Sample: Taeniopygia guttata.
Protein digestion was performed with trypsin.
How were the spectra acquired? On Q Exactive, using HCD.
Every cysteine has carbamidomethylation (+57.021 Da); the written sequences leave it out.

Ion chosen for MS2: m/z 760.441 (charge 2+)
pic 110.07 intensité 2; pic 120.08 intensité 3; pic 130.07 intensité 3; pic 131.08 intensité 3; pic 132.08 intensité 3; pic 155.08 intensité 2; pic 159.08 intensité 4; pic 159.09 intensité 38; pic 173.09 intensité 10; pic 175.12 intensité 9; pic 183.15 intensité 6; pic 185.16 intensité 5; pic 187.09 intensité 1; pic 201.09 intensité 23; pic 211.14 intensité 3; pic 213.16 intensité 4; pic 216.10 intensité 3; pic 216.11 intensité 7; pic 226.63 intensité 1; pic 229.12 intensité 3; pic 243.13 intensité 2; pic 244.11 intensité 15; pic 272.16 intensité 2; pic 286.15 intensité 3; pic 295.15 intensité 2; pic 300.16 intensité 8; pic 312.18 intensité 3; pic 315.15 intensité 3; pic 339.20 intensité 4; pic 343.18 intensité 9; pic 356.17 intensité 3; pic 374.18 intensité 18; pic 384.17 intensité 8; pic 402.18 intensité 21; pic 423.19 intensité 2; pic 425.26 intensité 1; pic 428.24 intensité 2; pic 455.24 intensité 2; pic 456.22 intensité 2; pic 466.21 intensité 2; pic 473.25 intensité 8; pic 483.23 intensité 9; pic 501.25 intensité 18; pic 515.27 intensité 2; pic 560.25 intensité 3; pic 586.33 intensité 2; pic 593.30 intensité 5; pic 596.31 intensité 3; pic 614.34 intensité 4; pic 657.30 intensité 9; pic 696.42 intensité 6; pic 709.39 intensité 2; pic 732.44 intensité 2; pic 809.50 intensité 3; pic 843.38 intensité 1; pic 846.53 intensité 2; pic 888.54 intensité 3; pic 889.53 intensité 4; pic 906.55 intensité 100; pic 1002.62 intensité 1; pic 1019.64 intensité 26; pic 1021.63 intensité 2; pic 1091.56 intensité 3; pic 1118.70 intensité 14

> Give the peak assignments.
175.12 -> y1+, 312.18 -> y2+, 425.26 -> y3+, 696.42 -> y6+, 809.50 -> y7+, 906.55 -> y8+, 1019.64 -> y9+, 1118.70 -> y10+, 159.08 -> b2+, 216.10 -> b3+, 402.18 -> b4+, 501.25 -> b5+, 614.34 -> b6+, 295.15 -> y2-NH3+, 888.54 -> y8-H2O+, 889.53 -> y8-NH3+, 1002.62 -> y9-NH3+, 384.17 -> b4-H2O+, 483.23 -> b5-H2O+, 596.31 -> b6-H2O+, 131.08 -> a2+, 374.18 -> a4+, 473.25 -> a5+, 586.33 -> a6+, 183.15 -> int. IP-CO, 185.16 -> int. VI-CO, 211.14 -> int. IP, 213.16 -> int. VI, 216.11 -> int. GW-CO, 244.11 -> int. GW, 272.16 -> int. IGT, 286.15 -> int. WV, 315.15 -> int. AGW, 343.18 -> int. GWV, 110.07 -> immonium H, 159.09 -> immonium W

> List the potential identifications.
SAGWVIPIGTLIHR
ID confidence: secure, 99%
Could also be: n/a

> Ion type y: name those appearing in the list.
y1, y2, y3, y6, y7, y8, y9 and y10.

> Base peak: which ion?
The ion at m/z 906.55 is y8+, corresponding to the last 8 residues (PIGTLIHR), charge 1+.

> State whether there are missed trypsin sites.
There are none.

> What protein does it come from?
Ovotransferrin (TF, H0Z885), residues 141 to 154.